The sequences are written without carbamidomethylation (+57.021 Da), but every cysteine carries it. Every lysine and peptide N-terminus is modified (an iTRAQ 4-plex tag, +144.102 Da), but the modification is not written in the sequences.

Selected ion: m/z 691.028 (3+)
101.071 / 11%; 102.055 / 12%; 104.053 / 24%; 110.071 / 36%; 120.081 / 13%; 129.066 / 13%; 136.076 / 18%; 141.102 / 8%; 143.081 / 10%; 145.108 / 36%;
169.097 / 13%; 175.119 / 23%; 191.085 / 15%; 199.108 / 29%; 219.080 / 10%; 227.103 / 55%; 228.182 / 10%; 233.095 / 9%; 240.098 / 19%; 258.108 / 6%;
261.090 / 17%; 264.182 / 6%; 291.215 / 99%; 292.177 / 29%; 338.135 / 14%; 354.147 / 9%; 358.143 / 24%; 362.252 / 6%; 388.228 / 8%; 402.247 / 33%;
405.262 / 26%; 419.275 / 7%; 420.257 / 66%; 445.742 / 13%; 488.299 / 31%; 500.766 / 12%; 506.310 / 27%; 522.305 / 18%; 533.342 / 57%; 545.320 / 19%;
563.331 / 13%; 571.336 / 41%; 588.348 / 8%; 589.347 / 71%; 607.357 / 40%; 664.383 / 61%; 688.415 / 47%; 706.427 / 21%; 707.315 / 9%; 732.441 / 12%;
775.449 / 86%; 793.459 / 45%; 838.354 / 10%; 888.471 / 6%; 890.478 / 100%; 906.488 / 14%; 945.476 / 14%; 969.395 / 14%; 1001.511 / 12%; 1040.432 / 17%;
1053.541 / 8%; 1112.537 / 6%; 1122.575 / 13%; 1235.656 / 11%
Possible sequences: {"FLTTVSMEQPEMLEK": "confident"}
PTMs: only the fixed ones
Formula: C86[13C]6H151N19[15N]2O28S2
Calculated monoisotopic mass: 2070.0621 Da
Explained intensity: 75%
Bonds covered: 12 of 14
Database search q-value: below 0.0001
Protein: Glutathione S-transferase kappa 1 (Gstk1, Q9DCM2)
Protein positions: 102-116
Observed mass: 2070.062 Da
Labelled peaks:
Q immonium 101.071
E immonium 102.055
M immonium 104.053
F immonium 120.081
tag ion 145.108
int(SM-CO) 191.085
int(PE-CO) 199.108
int(SM) 219.080
int(PE) 227.103
int(ME-CO) 233.095
int(EQ-H2O) 240.098
int(EQ) 258.108
int(ME) 261.090
a1 264.182
y1 291.215
b1 292.177
int(PEM) 358.143
y2-H2O 402.247
b2 405.262
y2 420.257
y6++ 445.742
b3-H2O 488.299
y7-H2O++ 500.766
b3 506.310
y3 533.342
b4-H2O 589.347
b4 607.357
y4 664.383
b5-H2O 688.415
b5 706.427
b6-H2O 775.449
b6 793.459
y6 890.478
b7-H2O 906.488
y7-NH3 1001.511
b8 1053.541

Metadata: The sample is from Mus musculus. Sample conditions: material: sperm; itraq mix: Cmtm4 knockout and wild type. Cleavage enzyme: trypsin. Acquired on Q Exactive.